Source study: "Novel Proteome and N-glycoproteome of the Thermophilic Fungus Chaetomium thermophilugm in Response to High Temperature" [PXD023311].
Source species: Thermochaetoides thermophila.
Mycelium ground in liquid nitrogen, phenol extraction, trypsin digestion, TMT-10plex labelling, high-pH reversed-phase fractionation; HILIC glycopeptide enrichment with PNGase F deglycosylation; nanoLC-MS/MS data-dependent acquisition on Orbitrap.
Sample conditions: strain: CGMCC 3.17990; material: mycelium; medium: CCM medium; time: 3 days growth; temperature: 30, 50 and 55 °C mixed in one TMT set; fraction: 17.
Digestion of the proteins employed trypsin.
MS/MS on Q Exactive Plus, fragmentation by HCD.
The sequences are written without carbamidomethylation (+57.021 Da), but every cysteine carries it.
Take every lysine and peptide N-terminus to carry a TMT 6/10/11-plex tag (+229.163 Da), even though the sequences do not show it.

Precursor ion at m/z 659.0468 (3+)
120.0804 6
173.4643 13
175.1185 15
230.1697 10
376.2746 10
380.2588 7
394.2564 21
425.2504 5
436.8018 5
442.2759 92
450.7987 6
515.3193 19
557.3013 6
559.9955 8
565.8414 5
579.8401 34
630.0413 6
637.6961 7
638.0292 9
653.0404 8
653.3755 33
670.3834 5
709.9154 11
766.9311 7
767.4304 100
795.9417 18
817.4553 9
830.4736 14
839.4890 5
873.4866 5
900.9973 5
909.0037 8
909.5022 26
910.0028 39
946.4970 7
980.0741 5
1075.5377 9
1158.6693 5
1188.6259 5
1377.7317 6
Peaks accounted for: 175.1185 (y1 +R); 442.2759 (y4 +GPI); 557.3013 (y5 +D); 670.3834 (y6 +L); 817.4553 (y7 +F); 946.4970 (y8 +E); 1075.5377 (y9 +E); 1188.6259 (y10 +I); 394.2564 (b3++ +KAE); 450.7987 (b4++ +I); 515.3193 (b5++ +E); 1158.6693 (b6 +E); 579.8401 (b6++); 653.3755 (b7++ +F); 709.9154 (b8++ +L); 767.4304 (b9++ +D); 795.9417 (b10++ +G); 425.2504 (y4-NH3); 653.0404 (precursor-H2O+++); 120.0804 (imm(F)); 230.1697 (intact tag)
Top hit: KAEIEEFLDGPIR - high
Mods: only the fixed ones; Chemical formula: C84[13C]8H149N19[15N]2O26; Monoisotopic mass: 1974.1192 Da; Error: -0.3 ppm; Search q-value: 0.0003; Residues the ladder does not order: K1-E3, P11-I12